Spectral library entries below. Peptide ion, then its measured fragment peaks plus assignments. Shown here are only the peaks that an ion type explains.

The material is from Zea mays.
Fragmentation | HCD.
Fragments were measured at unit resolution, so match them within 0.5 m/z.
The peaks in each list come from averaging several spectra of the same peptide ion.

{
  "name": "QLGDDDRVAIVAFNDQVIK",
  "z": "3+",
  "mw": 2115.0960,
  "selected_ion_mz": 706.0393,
  "mz": [130.13, 147.13, 214.21, 224.27, 242.22, 260.24, 396.30, 470.34, 487.37, 511.31, 533.44, 583.01, 602.45, 618.60, 692.06, 700.36, 716.49, 717.45, 737.15, 783.49, 794.67, 806.68, 852.32, 863.57, 864.59, 870.69, 882.49, 934.60, 935.58, 938.28, 970.52, 994.82, 1033.60, 1034.60],
  "intensity": [10, 22, 33, 13, 8, 18, 10, 8, 16, 16, 24, 23, 13, 27, 10, 100, 26, 10, 10, 18, 26, 25, 15, 44, 21, 31, 20, 60, 27, 78, 8, 11, 27, 13],
  "annotation": ["y1-NH3", "y1", "a2", "b2-H2O", "b2", "y2", "b4-H2O", "y4-NH3", "y4", "b5-H2O", "b10-H2O^2", "b11-H2O^2", "y5", "b12-H2O^2", "b13-H2O^2", "precursor-H2O^3", "y6", "y6 isotope", "y13^2", "b7-NH3", "y14^2", "b15-H2O^2", "y15^2", "y7", "y7 isotope", "b16-H2O^2", "b8-NH3", "y8", "y8 isotope", "y17^2", "b9", "y18^2", "y9", "y9 isotope"]
}
Estimated confidence: very high

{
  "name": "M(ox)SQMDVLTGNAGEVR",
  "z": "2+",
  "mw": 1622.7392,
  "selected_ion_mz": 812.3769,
  "mz": [175.08, 235.18, 274.23, 345.20, 363.09, 460.30, 531.28, 591.31, 609.27, 645.29, 691.35, 702.47, 703.42, 708.31, 916.52, 917.52, 1015.66, 1016.66, 1130.66, 1131.64, 1261.64, 1262.69],
  "intensity": [26, 26, 21, 20, 63, 10, 9, 10, 16, 16, 12, 68, 15, 12, 100, 38, 48, 16, 51, 17, 55, 19],
  "annotation": ["y1", "b2", "y2", "b3-H2O", "b3", "y4", "y5", "b5-H2O", "b5", "y6", "b6-NH3", "y7", "y7 isotope", "b6", "y9", "y9 isotope", "y10", "y10 isotope", "y11", "y11 isotope", "y12", "y12 isotope"]
}
Estimated confidence: very high